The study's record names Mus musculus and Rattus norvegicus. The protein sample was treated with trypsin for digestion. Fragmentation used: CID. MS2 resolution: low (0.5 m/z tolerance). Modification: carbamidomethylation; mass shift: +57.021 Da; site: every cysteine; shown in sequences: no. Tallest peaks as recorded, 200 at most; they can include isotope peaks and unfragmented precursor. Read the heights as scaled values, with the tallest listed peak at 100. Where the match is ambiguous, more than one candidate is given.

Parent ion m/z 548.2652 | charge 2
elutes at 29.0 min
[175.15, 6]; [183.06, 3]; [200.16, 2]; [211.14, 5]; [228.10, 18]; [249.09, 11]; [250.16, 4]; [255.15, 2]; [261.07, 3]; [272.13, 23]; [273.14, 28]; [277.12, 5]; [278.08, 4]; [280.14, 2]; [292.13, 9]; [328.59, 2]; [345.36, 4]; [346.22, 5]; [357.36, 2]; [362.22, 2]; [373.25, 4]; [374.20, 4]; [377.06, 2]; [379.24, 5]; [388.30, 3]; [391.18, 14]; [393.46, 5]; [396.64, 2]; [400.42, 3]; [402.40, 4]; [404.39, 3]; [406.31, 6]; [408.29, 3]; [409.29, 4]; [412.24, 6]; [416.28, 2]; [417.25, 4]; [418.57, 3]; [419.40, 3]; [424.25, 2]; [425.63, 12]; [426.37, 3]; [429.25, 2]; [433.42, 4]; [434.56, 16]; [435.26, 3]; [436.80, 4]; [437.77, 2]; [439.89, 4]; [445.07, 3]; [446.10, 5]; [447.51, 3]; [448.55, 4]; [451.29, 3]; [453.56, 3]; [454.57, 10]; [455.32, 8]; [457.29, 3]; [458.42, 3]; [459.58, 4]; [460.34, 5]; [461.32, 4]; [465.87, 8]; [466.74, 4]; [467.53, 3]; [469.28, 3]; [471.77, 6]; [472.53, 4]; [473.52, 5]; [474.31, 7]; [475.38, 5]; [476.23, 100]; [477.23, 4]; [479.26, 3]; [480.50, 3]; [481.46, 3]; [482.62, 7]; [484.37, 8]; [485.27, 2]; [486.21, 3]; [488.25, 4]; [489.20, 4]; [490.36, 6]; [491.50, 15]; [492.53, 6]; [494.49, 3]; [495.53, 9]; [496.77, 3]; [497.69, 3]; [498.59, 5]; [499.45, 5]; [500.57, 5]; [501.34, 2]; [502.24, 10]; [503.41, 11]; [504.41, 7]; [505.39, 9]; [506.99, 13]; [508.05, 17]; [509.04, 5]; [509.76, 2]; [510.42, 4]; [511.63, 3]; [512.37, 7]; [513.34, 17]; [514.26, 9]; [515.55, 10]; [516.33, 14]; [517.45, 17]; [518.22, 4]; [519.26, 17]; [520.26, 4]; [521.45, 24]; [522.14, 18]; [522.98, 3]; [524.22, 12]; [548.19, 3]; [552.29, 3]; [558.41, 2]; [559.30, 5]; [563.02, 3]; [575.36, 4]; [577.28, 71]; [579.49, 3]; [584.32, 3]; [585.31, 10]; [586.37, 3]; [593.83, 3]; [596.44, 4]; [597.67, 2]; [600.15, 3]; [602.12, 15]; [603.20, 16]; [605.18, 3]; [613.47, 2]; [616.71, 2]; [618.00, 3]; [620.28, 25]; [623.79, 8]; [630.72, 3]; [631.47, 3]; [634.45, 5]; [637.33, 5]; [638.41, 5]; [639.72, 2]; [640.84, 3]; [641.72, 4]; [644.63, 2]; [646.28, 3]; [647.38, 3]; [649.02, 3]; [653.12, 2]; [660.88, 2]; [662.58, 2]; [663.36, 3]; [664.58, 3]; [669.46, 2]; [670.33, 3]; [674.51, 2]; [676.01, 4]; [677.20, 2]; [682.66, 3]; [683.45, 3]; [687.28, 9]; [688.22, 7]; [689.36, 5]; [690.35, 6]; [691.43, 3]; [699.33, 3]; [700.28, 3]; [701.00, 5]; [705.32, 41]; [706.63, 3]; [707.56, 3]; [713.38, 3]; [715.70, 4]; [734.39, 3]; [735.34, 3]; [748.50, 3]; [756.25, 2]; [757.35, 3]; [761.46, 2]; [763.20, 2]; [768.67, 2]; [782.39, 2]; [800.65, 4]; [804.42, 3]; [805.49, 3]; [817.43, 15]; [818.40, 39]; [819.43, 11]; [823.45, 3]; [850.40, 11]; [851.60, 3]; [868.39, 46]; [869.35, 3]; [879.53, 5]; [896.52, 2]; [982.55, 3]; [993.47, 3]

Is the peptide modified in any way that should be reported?
Yes, the peptide bears oxidation on M8.

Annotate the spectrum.
y1 175.15
a2 200.16
b2-NH3 211.14
b2 228.10
y3 379.24
b3 391.18
y4 476.23
y4 M+1 477.23
b4-NH3 502.24
b4 519.26
b4 M+1 520.26
y5 577.28
b5-NH3 603.20
b5 620.28
y6-H2O 687.28
b6-H2O 699.33
y6 705.32
b7-NH3 757.35
y7-H2O 850.40
y7 868.39
y7 M+1 869.35

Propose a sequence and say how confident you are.
LNYQTPGM[Oxidation]R
Confidence: near certain, 99%